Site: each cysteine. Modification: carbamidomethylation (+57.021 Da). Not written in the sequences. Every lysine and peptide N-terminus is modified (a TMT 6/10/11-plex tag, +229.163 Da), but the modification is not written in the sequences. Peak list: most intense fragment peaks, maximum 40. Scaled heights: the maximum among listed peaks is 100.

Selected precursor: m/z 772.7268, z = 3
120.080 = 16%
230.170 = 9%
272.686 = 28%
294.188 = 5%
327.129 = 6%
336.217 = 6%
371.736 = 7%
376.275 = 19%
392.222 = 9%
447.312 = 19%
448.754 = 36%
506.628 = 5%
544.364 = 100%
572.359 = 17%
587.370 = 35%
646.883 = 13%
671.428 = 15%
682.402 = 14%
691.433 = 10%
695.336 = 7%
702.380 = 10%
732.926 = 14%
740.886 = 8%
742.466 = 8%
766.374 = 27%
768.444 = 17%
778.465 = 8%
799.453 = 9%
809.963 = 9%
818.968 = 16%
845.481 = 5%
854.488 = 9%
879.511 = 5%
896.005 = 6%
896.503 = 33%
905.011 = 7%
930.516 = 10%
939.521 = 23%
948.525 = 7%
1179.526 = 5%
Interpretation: M[Oxidation]FGNAPGGDSIQPPDPNK, probability 90%
Modifications: oxidation on M1 | Elemental formula: C95[13C]8H160N24[15N]2O32S | Theoretical neutral mass: 2315.1622 Da | Precursor mass error: -1.6 ppm | Explained intensity: 36% | Bonds covered: 7 of 17 | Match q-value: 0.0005 | Protein match: Alpha-mannosidase (CTHT_0067100, G0SGP6) | Taxon: Chaetomium thermophilum | Order not shown by the fragments: M1-N4, P6-S10, I11-Q12, P14-D15, P16-N17
Interpreted peaks:
  120.08 immonium F
  230.17 intact tag
  294.19 y3++
  327.13 int DPN
  376.28 y1
  448.75 y6++
  587.37 y3
  695.34 b4
  702.38 b5-CH4SO
  766.37 b5
  799.45 y5
  896.50 y6
  1179.53 b10

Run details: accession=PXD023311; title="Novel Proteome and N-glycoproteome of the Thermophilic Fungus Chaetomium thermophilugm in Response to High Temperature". The sample was prepared from Thermochaetoides thermophila. Sample details: strain: CGMCC 3.17990; material: mycelium; medium: CCM medium; time: 3 days growth; temperature: 30, 50 and 55 °C mixed in one TMT set; fraction: 16. Proteins were proteolysed with trypsin. The measurements used Q Exactive Plus as the mass spectrometer and HCD for fragmentation.